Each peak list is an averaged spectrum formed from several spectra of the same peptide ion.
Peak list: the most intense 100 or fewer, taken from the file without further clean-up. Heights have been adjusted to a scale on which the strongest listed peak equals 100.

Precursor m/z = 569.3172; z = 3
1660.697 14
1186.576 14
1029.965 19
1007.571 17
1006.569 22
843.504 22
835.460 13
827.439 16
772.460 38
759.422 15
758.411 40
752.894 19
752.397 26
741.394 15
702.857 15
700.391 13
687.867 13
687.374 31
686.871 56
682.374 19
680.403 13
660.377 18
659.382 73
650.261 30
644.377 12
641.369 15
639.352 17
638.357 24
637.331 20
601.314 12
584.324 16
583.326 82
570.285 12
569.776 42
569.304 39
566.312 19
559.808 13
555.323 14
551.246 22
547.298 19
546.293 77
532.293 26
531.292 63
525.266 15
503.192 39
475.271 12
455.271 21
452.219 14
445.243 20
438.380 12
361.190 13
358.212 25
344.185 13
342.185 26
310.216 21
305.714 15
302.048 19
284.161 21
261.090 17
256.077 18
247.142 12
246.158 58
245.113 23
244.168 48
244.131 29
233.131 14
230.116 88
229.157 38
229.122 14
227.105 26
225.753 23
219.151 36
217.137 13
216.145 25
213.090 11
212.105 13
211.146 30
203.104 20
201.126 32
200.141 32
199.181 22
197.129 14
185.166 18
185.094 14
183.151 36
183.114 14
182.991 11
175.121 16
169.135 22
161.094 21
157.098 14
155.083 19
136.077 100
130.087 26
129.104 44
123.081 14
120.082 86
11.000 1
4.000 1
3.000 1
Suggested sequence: STIADLVYAILTSNPK (high, 98%)
Monoisotopic mass: 1704.9298 Da; Intensity explained: 30%
Matched peaks:
ion	m/z
y2 +PK	244.17
y3 +N	358.21
y4 +S	445.24
y5 +T	546.29
y6 +L	659.38
y7 +I	772.46
y8 +A	843.50
y9 +Y	1006.57
b6	601.31
b7 +V	700.39
y1-H2O	129.10
y1-NH3	130.09
y6-H2O	641.37
b3-H2O	284.16
b6-H2O	583.33
b7-H2O	682.37
a2	161.09
imm(Y)	136.08
y5 M+1	547.30
b6-H2O M+1	584.32
y6 M+1	660.38
y9 M+1	1007.57

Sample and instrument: The sample was prepared from Escherichia coli. Fragmentation used: HCD.